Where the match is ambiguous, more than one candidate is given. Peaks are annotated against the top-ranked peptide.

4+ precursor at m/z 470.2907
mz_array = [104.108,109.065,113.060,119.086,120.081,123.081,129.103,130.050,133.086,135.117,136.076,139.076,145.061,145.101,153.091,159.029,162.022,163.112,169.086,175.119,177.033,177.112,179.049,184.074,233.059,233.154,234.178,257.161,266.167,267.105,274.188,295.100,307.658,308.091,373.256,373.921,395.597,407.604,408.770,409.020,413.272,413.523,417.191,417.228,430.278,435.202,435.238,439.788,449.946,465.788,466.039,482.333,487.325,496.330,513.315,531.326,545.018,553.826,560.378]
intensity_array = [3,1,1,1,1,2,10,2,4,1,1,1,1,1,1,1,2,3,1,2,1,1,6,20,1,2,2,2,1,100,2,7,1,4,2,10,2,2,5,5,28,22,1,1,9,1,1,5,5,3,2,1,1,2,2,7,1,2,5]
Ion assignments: {"175.119": "y1", "274.188": "y2", "373.256": "y3", "430.278": "y4", "531.326": "y5", "266.167": "y5(2+)", "413.272": "y14(4+)", "553.826": "b9(2+)", "449.946": "b11(3+)", "257.161": "y2-17", "513.315": "y5-18", "465.788": "precursor-18(4+)", "466.039": "precursor-17(4+)", "413.523": "y14(4+) isotope"}
Likeliest peptide: [Acetyl]-ADPRVRQIKIKTGVVR (90%)
Mods: acetylation on the N-terminus | Monoisotopic mass: 1877.1323 Da | Explained intensity: 28% | Cleavages seen: 7 of 15 | Source protein: Tubulin-specific chaperone A (Tbca, P48428) | Species: Mus musculus | Order not fixed by the main ion series: A1-D2, P3-K9, I10-K11

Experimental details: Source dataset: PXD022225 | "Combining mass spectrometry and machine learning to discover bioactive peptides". The sample is from Mus musculus. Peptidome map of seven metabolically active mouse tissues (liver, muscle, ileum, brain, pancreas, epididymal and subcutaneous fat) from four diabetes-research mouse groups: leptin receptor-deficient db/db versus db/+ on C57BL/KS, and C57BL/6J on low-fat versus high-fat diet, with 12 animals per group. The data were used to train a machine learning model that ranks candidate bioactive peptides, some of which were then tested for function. Digestion: none; peptides measured without protease treatment. Fragmented using HCD.